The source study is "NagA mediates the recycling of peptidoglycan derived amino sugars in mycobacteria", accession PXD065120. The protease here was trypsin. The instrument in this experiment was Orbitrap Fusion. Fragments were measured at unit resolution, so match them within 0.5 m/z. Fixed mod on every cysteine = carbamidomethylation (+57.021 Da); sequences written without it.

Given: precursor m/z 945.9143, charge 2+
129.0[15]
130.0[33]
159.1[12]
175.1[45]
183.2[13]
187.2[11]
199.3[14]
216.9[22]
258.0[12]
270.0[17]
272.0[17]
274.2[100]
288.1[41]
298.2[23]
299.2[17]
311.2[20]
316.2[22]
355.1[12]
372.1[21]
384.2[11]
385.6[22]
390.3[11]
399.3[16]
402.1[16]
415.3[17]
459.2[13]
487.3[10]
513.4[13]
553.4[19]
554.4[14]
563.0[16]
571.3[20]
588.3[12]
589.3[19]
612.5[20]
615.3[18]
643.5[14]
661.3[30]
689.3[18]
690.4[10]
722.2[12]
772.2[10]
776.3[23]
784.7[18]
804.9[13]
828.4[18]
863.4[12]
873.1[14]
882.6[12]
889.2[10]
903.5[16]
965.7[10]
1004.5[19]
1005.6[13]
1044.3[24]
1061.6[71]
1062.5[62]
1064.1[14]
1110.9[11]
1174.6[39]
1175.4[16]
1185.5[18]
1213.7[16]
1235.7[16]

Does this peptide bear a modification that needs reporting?
Negative.

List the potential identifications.
EWTDGQIGNNDSANDVR
Estimated confidence: 99%

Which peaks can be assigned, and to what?
159.1 [immonium W] | 175.1 [y1] | 274.2 [y2] | 288.1 [a2] | 298.2 [b2-H2O] | 316.2 [b2] | 589.3 [b5] | 661.3 [y6] | 689.3 [a6] | 776.3 [y7] | 1004.5 [y9] | 1005.6 [y9 isotope] | 1061.6 [y10] | 1174.6 [y11] | 1175.4 [y11 isotope]

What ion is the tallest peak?
The peak at m/z 274.2 is the ion y2, which here means the last 2 residues (VR), charge 1+.

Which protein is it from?
Formamidase (MSMEI_5190, I7GF71), residues 47 to 63.